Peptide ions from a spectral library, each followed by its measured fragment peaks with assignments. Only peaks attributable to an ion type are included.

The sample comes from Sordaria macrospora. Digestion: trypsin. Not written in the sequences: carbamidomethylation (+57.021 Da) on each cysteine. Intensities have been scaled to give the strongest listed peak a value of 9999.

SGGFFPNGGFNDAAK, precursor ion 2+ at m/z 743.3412
• 990.465 (9999) y10
• 120.081 (3960) immonium F
• 321.155 (3430) a4
• 349.150 (1835) b4
• 779.364 (1731) y8
• 202.082 (1313) b3
• 893.412 (1269) y9
• 468.224 (1257) a5
• 1137.532 (1180) y11
• 973.437 (1116) y10-NH3
• 495.735 (972) y10++
• 478.207 (579) b5-H2O
• 496.218 (549) b5
• 331.139 (543) b4-H2O
• 129.102 (539) y1-H2O
• 972.451 (500) y10-H2O
• 177.102 (477) internal GF-CO
• 569.269 (462) y11++
• 518.258 (456) y5
• 722.343 (438) y7
• 147.113 (413) y1
• 289.187 (371) y3
• 876.387 (346) y9-NH3
• 212.103 (334) internal PN
• 218.150 (322) y2
• 262.118 (318) internal FN
• 404.214 (299) y4
• 665.322 (278) y6
• 487.220 (269) y10-NH3++
• 205.097 (250) internal GF
• 130.086 (242) y1-NH3
• 145.061 (217) b2
• 587.259 (189) internal PNGGFN
• 486.731 (136) y10-H2O++
P(correct): 99%

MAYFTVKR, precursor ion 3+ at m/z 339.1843
• 650.396 (9999) y5
• 136.076 (9618) immonium Y
• 104.053 (8578) immonium M
• 503.329 (7958) y4
• 207.112 (6845) internal AY-CO
• 120.081 (4763) immonium F
• 402.284 (2739) y3
• 175.119 (2690) y1
• 283.144 (2392) internal YF-CO
• 235.107 (2152) internal AY
• 303.214 (1909) y2
• 175.090 (1722) a2
• 325.701 (1678) y5++
• 74.061 (1677) immonium T
• 72.080 (1233) immonium V
• 632.378 (1218) y5-H2O
• 407.233 (604) y6++
• 84.081 (418) immonium K-NH3
• 286.187 (352) y2-NH3
• 442.755 (337) y7++
• 311.140 (306) internal YF
• 203.086 (227) b2
• 252.169 (211) y4++
P(correct): 99%